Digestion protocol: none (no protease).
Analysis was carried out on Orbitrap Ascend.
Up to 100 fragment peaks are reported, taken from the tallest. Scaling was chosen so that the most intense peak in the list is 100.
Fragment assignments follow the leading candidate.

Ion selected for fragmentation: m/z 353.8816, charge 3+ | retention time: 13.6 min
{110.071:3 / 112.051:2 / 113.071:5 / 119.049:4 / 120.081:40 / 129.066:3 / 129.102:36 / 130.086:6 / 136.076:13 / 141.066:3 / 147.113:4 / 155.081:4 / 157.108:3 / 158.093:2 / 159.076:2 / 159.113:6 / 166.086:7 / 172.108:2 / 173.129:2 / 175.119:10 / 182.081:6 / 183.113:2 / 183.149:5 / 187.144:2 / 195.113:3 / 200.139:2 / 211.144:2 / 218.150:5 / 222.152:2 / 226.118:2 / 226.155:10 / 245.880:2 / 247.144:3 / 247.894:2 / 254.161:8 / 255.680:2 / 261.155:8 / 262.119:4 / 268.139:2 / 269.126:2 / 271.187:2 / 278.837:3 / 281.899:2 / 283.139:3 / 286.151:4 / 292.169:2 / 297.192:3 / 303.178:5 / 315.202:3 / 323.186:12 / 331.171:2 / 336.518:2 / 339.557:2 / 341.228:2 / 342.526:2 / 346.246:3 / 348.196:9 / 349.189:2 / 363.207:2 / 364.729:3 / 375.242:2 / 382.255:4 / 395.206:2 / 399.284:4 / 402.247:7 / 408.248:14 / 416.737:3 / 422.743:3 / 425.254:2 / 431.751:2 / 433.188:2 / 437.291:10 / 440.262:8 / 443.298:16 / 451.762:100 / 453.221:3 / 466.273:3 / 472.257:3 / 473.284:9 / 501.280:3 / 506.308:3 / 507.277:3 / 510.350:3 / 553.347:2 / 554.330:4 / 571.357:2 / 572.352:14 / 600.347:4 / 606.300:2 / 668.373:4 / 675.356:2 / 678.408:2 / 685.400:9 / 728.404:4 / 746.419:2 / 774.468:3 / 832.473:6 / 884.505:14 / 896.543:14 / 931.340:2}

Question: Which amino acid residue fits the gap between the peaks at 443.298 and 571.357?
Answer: Between the peaks lies a gap of 128.059, matching glutamine (Q), for which the residue mass is 128.059.

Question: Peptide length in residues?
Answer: It contains 9 residues.

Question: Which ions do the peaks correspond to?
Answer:
120.081 Imm-F
129.102 y1-H2O
130.086 y1-NH3
147.113 y1
200.139 y2-H2O
211.144 b2-NH3
218.150 y2
222.152 y4++
346.246 y3
349.189 b6-NH3++
375.242 b3
416.737 y7++
443.298 y4
466.273 y8++
472.257 b4-NH3
554.330 y5-NH3
571.357 y5
668.373 y6-NH3
685.400 y6
832.473 y7

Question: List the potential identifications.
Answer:
#1 KVFNQPKAK	secure

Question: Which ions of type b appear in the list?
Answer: b3.

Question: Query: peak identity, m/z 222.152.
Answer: m/z 222.152: y4++, the last 4 residues (PKAK), charge 2+.

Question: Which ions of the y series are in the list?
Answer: y1, y2, y3, y4, y5, y6, y7 and y8.